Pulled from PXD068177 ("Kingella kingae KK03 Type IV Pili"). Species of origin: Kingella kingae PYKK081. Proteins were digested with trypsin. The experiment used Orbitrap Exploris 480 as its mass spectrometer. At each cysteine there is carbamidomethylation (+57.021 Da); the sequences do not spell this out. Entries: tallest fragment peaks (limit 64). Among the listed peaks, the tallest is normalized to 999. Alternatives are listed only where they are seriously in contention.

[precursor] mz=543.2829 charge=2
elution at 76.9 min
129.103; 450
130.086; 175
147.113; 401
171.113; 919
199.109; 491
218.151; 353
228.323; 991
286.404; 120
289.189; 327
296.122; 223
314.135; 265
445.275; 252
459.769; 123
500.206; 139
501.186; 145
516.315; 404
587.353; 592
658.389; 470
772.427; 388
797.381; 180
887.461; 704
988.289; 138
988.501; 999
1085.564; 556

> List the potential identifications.
  PTDNAAAGVAAK - 99%

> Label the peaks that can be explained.
988.501 is y11, 171.113 is a2, 887.461 is y10, 587.353 is y7, 1085.564 is prec, 199.109 is b2, 658.389 is y8, 129.103 is y1-H2O, 516.315 is y6, 147.113 is y1, 772.427 is y9, 218.151 is y2, 289.189 is y3, 314.135 is b3, 445.275 is y5, 296.122 is b3-H2O, 797.381 is b9, 130.086 is y1-NH3

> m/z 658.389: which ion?
The peak at m/z 658.389 belongs to y8, i.e. the last 8 residues (AAAGVAAK), charge 1+.

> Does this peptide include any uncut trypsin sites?
Count: 0.